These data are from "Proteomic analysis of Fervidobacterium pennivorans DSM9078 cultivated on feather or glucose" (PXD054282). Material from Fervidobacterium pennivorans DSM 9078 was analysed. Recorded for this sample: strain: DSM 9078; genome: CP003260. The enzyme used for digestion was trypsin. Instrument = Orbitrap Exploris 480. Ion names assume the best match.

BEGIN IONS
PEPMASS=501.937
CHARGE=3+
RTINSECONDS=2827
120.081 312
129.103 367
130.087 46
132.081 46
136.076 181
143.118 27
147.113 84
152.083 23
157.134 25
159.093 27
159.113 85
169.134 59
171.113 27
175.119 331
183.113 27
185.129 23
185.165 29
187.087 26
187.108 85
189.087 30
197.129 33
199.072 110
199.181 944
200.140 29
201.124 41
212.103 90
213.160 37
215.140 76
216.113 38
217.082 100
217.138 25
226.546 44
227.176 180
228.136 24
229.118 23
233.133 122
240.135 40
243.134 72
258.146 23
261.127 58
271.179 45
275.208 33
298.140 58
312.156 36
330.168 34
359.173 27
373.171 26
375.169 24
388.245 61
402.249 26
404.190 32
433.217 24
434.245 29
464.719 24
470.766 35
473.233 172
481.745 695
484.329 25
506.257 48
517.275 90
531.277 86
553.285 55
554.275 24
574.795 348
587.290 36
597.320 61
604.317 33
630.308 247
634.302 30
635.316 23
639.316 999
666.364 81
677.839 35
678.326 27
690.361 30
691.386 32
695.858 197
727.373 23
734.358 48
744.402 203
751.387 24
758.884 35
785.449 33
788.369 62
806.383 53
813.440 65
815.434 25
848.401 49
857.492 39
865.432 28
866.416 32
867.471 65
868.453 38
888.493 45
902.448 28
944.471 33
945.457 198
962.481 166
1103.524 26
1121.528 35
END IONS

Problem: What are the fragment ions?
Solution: [(639.316, "y11++"), (199.181, "a2"), (481.745, "y8++"), (574.795, "y10++"), (175.119, "y1"), (120.081, "immonium F"), (630.308, "y11-H2O++"), (945.457, "y8-NH3"), (695.858, "y12++"), (227.176, "b2"), (473.233, "y8-NH3++"), (962.481, "y8"), (199.072, "internal ES-H2O"), (217.082, "internal ES"), (212.103, "internal PN"), (531.277, "y9++"), (187.108, "internal SV"), (159.113, "internal SV-CO"), (215.140, "internal IE-CO"), (243.134, "internal IE"), (388.245, "y3"), (169.134, "internal VP-CO"), (848.401, "y7-NH3"), (734.358, "y6-NH3"), (312.156, "internal IES-H2O"), (587.290, "y5-NH3"), (330.168, "internal IES"), (197.129, "internal VP"), (944.471, "y8-H2O"), (604.317, "y5"), (189.087, "internal ES-CO"), (865.432, "y7"), (359.173, "internal PNF"), (751.387, "y6"), (433.217, "y7++")]

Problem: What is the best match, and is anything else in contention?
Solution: LIESVPNFSEGRR (confident, 99%)

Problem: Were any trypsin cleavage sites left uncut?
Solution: Missed after R12; count 1.